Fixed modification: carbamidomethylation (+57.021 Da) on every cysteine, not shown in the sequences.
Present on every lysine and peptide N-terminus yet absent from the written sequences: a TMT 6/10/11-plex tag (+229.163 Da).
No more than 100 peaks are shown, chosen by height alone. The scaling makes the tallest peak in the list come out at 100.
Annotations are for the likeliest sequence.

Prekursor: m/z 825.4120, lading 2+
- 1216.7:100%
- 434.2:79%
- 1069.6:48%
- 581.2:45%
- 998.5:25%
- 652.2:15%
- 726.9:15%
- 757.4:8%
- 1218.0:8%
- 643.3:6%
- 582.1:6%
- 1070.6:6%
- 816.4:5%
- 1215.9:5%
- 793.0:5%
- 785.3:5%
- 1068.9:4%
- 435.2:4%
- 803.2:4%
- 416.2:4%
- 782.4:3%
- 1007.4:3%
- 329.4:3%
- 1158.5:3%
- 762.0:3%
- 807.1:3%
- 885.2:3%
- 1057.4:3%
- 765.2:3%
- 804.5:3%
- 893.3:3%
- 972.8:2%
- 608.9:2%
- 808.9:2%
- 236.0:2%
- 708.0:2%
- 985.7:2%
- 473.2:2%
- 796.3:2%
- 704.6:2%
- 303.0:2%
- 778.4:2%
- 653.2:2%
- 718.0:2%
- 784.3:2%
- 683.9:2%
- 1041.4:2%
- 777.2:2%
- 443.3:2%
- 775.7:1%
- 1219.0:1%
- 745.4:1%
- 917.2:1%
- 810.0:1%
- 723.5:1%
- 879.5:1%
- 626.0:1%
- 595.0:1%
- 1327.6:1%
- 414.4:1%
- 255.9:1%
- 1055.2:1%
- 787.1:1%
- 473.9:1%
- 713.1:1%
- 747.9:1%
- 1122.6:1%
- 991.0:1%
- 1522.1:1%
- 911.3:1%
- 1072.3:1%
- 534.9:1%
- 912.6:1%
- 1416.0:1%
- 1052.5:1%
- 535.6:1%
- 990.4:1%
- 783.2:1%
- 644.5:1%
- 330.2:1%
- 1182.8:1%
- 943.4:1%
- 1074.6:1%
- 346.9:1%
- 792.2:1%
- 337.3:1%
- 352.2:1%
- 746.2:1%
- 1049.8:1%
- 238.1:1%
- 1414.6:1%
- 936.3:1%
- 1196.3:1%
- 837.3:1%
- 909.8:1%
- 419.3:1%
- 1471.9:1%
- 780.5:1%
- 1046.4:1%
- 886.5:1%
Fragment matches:
236.0,y2 +GC
434.2,y4 +PT
581.2,y5 +F
652.2,y6 +A
765.2,y7 +L
893.3,y9 +AG
1007.4,y10 +N
473.2,b2 +EN
643.3,b4 +GL
757.4,b5 +N
998.5,b8 +AGL
1069.6,b9 +A
1216.7,b10 +F
416.2,y4-H2O
816.4,precursor-H2O^2+
435.2,y4 isotope
582.1,y5 isotope
644.5,b4 isotope
653.2,y6 isotope
1070.6,b9 isotope
Peptide: ENGLNAGLAFPTGC 99%
Molecular formula: C68[13C]4H113N18[15N]O23S
Theoretical neutral mass: 1648.8082 Da
Mass error: +0.8 ppm
Intensity explained: 72%
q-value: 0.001
Cleavage: one end was not made by the enzyme

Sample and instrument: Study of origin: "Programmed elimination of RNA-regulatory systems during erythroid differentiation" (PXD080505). Species in the dataset: Homo sapiens and Mus musculus. Proteins were proteolysed with trypsin. The technique used to fragment the peptides was CID. Fragment tolerance: 0.5 m/z.